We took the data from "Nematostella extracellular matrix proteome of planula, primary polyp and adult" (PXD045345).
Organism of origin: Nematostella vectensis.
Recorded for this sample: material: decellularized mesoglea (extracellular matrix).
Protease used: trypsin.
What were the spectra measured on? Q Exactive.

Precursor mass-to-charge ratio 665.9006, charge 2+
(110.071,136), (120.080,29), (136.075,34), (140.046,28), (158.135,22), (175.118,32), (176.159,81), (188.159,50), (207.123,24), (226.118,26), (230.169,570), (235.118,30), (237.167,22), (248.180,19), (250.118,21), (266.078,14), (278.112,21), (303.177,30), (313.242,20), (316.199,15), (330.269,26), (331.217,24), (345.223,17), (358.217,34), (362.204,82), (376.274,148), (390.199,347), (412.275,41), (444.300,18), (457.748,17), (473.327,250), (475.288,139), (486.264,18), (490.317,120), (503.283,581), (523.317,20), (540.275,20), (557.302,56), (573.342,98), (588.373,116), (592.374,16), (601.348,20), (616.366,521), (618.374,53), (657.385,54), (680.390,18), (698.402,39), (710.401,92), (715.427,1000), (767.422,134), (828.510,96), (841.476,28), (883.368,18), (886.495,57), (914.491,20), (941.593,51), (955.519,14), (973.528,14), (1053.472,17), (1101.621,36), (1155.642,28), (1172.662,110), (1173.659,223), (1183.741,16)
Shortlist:
1. [TMT6plex]-C[Carbamidomethyl]LIPQNK[TMT6plex] [0.99]
Modifications: a TMT 6/10/11-plex tag on the N-terminus, carbamidomethylation on C1 and a TMT 6/10/11-plex tag on K7 | Formula: C53[13C]8H105N13[15N]2O15S | Calculated monoisotopic mass: 1329.7844 Da | Explained intensity: 66% | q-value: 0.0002 | Protein: Fumarylacetoacetase (NEMVEDRAFT_v1g241460, A7RY01) | Species: Nematostella vectensis | Observed mass: 1329.787 Da | Order not fixed by the main ion series: none
Identified fragments:
  226.12 PQ internal
  230.17 intact tag
  358.22 y4^2
  362.20 a1
  376.27 y1
  390.20 b1
  475.29 a2
  490.32 y2
  503.28 b2
  588.37 a3
  601.35 y3-NH3
  616.37 b3
  618.37 y3
  657.39 precursor-NH3^2
  698.40 y4-NH3
  715.43 y4
  828.51 y5
  841.48 b5
  941.59 y6
  955.52 b6